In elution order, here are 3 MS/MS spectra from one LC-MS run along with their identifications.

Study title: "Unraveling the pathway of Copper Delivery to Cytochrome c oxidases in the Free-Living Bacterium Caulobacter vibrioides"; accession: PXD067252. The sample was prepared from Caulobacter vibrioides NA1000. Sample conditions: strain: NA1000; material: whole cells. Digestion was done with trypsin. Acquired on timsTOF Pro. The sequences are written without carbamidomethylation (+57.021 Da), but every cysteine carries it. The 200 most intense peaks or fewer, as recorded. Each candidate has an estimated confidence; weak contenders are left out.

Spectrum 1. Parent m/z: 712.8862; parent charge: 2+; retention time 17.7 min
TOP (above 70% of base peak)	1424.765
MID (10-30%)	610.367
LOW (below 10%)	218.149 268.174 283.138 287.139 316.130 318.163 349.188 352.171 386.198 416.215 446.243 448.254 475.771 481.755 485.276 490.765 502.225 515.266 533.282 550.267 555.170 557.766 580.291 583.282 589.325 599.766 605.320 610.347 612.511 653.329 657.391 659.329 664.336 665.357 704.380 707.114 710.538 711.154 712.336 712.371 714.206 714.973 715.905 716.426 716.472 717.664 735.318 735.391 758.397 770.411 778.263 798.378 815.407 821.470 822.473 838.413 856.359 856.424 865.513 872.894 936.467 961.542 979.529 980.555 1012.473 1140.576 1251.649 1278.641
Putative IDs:
- KRPIDPNASPMAK	99%
Monoisotopic mass: 1423.7606 Da; Mass error: -1.9 ppm; Backbone bonds with an ion: 8 of 12
Interpreted peaks:
218.149  y2
268.174  b2-NH3
349.188  y3
446.243  y4
481.755  b9-NH3(2+)
515.266  y5-H2O
533.282  y5
610.367  b5
704.380  prec-NH3(2+)
798.378  y8-NH3
815.407  y8
821.470  b7
979.529  b9
1140.576  y11
1278.641  b12
1424.765  prec

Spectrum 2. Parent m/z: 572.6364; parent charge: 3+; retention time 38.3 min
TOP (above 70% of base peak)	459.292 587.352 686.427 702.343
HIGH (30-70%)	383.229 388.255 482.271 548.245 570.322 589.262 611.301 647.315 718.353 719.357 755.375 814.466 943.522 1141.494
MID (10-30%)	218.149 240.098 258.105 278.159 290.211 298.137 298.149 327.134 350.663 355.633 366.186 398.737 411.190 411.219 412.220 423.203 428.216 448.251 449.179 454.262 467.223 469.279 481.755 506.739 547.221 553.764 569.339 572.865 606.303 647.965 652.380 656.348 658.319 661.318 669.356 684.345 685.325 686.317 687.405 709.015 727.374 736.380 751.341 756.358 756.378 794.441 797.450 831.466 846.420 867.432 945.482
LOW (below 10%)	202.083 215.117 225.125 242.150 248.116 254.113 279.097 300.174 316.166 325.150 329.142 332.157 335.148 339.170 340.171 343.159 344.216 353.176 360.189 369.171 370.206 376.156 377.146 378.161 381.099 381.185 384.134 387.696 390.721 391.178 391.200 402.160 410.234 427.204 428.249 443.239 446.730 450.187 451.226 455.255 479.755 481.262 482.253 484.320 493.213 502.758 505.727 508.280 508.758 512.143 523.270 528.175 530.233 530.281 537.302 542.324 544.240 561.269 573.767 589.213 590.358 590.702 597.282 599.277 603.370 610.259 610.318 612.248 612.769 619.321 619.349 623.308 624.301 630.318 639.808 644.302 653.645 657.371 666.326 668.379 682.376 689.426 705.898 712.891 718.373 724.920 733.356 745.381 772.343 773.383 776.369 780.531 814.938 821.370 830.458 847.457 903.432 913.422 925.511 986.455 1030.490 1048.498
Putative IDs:
- QYPAELAEQVQAGLAK	99%
Monoisotopic mass: 1714.8890 Da; Mass error: -0.9 ppm; Backbone bonds with an ion: 9 of 15
Interpreted peaks:
218.149  y2
242.150  AGL internal
332.157  YPA internal
370.206  QAGL internal
388.255  y4
428.216  AEQV internal
459.292  y5
561.269  a5
570.322  y6-NH3
587.352  y6
589.262  b5
611.301  PAELAE internal
685.325  b6-NH3
686.427  y7
702.343  b6
712.891  y14(2+)
755.375  b7-H2O
756.358  b7-NH3
756.378  b7-H2O isotope
773.383  b7
797.450  y8-NH3
925.511  y9-H2O
943.522  y9
1030.490  b9

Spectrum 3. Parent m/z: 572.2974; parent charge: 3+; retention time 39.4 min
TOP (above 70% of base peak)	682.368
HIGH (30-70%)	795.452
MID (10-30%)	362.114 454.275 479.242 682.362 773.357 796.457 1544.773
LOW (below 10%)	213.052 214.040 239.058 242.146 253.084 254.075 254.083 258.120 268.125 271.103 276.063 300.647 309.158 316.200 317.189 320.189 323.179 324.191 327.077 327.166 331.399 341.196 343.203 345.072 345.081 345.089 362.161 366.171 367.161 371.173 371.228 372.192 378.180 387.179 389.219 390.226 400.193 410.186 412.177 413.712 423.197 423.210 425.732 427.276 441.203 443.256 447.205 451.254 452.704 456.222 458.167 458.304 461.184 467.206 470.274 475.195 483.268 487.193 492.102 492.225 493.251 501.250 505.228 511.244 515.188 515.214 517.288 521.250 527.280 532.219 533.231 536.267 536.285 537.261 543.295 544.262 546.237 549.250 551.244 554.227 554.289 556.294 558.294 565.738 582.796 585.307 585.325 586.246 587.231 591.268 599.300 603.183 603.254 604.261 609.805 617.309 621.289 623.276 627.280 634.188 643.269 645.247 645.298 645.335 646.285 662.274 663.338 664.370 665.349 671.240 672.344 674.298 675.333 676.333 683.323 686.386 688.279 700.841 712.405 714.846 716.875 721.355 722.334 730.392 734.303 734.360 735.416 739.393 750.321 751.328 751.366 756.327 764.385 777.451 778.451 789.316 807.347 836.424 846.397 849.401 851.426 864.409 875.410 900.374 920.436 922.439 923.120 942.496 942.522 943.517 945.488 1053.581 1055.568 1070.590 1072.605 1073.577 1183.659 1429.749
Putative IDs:
- AVNSCIQFLPMLHGK	99%
Monoisotopic mass: 1713.8695 Da; Mass error: +0.5 ppm; Backbone bonds with an ion: 10 of 14
Interpreted peaks:
268.125  b3-NH3
341.196  y3
362.114  NSC internal
372.192  b4
389.219  IQF internal
454.275  y4
461.184  VNSC internal
475.195  NSCI internal
479.242  PMLH internal
515.188  b5-NH3
527.280  y9-NH3(2+)
532.219  b5
536.267  PMLHG internal
549.250  CIQF internal
585.325  y5
617.309  a6
627.280  b6-H2O
645.298  b6
665.349  y6-NH3
672.344  y11(2+)
682.368  y6
756.327  b7-NH3
764.385  y13-NH3(2+)
773.357  b7
795.452  y7
796.457  y7 isotope
920.436  b8
942.522  y8
1070.590  y9
1183.659  y10
1544.773  y13